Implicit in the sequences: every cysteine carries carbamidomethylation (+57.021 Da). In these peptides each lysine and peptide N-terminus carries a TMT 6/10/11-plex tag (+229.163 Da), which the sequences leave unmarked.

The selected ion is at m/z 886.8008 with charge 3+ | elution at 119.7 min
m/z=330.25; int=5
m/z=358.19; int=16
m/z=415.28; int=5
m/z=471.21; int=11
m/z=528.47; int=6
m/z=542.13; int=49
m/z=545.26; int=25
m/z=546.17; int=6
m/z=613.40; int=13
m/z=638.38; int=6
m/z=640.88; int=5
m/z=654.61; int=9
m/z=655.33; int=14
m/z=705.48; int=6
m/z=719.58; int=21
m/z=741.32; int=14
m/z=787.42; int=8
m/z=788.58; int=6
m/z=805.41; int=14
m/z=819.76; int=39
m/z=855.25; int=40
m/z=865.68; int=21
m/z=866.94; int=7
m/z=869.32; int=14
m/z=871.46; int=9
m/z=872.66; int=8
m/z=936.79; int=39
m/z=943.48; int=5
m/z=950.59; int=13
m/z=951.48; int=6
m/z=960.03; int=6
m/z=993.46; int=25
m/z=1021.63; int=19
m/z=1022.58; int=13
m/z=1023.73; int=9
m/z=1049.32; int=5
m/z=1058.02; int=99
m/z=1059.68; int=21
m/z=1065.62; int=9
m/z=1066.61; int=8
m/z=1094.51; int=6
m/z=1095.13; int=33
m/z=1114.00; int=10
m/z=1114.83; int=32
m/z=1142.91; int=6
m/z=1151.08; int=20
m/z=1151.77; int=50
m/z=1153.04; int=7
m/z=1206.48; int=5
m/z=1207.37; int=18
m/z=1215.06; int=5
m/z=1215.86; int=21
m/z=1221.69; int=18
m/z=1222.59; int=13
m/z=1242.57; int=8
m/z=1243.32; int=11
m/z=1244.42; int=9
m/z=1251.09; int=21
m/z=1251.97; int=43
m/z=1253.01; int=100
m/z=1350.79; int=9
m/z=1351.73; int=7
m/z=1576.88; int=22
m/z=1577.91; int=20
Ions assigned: a1 = 330.25, b1 = 358.19, y3-17 = 415.28, b2 = 471.21, b8^2 or b3 = 542.13, y4 = 545.26, y4+i = 546.17, b4 = 613.40, b10^2 = 655.33, b11^2 = 719.58, b5 = 741.32, y6 = 787.42, b13^2 = 819.76, b14^2 = 855.25, y14^2 = 866.94, b6 = 869.32, b15^2 = 936.79, y7 = 950.59, y7+i = 951.48, b16^2 = 993.46, y8 = 1021.63, y8+i = 1022.58, b17^2 = 1058.02, b8-17 = 1065.62, y19^2 = 1094.51, b18^2 = 1114.00, y20^2 = 1151.08, b19^2 = 1207.37, y10 = 1221.69, y10+i = 1222.59, b20^2 = 1242.57, y11 = 1350.79, y11+i = 1351.73, y13 = 1576.88, y13+i = 1577.91
Top hit: QLAAQQGRPEEAEAYLELWAR 0.99
Intensity explained: 58%; Protein: tRNA-splicing endonuclease positive effector (PAPYR_10549, A0ABQ8U5S2); Measured neutral mass: 2657.381 Da; Residues the ladder does not order: P9-E10, A12-E13

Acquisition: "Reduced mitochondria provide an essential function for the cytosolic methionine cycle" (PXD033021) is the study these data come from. Species: Paratrimastix pyriformis. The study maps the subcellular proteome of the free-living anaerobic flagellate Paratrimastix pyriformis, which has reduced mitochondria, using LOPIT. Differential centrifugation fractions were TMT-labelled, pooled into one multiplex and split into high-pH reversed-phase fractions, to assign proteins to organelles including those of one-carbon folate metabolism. Recorded for this sample: material: cells; tmt channels: differential centrifugation subcellular fractions (LOPIT). The digest was prepared with trypsin. Spectra were recorded on Orbitrap Fusion using CID fragmentation. Fragment tolerance: 0.5 m/z.